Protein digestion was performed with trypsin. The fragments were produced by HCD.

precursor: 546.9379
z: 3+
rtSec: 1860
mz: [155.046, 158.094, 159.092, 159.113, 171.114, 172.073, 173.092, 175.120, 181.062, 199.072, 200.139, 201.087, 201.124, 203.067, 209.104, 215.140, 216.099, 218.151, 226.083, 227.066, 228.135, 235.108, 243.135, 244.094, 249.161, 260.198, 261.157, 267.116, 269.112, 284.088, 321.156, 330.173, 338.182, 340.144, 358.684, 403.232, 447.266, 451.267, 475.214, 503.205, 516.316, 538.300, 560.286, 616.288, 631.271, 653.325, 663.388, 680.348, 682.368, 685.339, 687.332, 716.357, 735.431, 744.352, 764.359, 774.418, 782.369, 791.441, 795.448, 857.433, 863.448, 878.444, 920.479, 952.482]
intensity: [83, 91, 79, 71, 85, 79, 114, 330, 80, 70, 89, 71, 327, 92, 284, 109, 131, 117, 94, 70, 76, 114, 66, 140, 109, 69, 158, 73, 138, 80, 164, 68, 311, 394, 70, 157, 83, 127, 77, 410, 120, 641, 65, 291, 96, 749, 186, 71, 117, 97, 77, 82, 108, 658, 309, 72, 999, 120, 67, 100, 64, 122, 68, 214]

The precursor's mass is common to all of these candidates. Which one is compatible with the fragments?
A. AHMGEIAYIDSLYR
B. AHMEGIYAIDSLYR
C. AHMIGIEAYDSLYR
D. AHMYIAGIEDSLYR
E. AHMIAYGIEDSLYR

AHMYIAGIEDSLYR, listed as D.

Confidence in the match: 0.99
Annotation:
- 158.094: y1-NH3
- 171.114: internal GI
- 175.120: y1
- 201.124: internal SL
- 203.067: internal DS
- 209.104: b2
- 215.140: internal IE-CO
- 243.135: internal IE
- 321.156: y2-NH3
- 338.182: y2
- 340.144: b3
- 451.267: y3
- 475.214: a4
- 503.205: b4
- 538.300: y4
- 560.286: y10-NH3++
- 616.288: b5
- 653.325: y5
- 687.332: b6
- 716.357: a7
- 744.352: b7
- 764.359: y6-H2O
- 782.369: y6
- 857.433: b8
- 952.482: y8